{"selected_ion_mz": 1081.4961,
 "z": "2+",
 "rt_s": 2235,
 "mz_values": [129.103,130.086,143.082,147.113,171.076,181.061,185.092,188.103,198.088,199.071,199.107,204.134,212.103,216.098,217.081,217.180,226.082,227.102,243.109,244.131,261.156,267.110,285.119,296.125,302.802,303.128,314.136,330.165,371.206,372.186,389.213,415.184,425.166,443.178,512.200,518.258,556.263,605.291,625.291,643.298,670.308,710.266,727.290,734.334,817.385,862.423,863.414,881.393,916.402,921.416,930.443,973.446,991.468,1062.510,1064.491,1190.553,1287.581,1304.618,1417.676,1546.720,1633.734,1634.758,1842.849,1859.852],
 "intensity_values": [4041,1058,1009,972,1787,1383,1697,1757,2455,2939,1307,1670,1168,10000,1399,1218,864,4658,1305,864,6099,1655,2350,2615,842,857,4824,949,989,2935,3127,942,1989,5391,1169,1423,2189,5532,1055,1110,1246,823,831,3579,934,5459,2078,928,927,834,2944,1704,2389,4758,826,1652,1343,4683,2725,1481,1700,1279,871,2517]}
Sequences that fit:
1. NTSPESEINQAEKESEQGGK	99%
Modifications: none; Calculated monoisotopic mass: 2160.9771 Da; Share of listed intensity explained: 85%; Cleavages seen: 17 of 19; Order not shown by the fragments: N1-T2, P4-E5
Fragment ions: y1 147.113, y2 204.134, y3 261.156, y4 389.213, y5 518.258, y6 605.291, y7 734.334, y8 862.423, y9 991.468, y10 1062.510, y11 1190.553, y12 1304.618, y13 1417.676, y14 1546.720, y15 1633.734, y15²⁺ 817.385, y17 1859.852, y17²⁺ 930.443, b2 216.098, b3 303.128, y1-H2O 129.103, y1-NH3 130.086, y3-NH3 244.131, y4-H2O 371.206, y4-NH3 372.186, y9-H2O 973.446, y12-NH3 1287.581, y17-NH3 1842.849, y17-H2O²⁺ 921.416, b2-H2O 198.088, b2-NH3 199.071, b3-H2O 285.119, b5-NH3 512.200, b7-H2O 727.290, a2 188.103, int(SP) 185.092, int(PE-CO) 199.107, int(ES) 217.081, int(PE) 227.102, int(NQ) 243.109, int(SPE-H2O) 296.125, int(SPE) 314.136, int(SEI) 330.165, int(TSPE) 415.184, int(PESE) 443.178, int(PESEI) 556.263, int(PESEIN) 670.308

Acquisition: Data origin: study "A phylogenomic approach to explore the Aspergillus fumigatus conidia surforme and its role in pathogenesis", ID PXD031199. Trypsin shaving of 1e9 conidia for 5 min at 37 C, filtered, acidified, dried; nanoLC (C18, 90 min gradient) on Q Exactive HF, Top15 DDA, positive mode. Sample details: material: conidial surface peptides (trypsin shaving); medium: potato dextrose agar. Proteins were digested with trypsin. Mass spectrometer used: Q Exactive HF.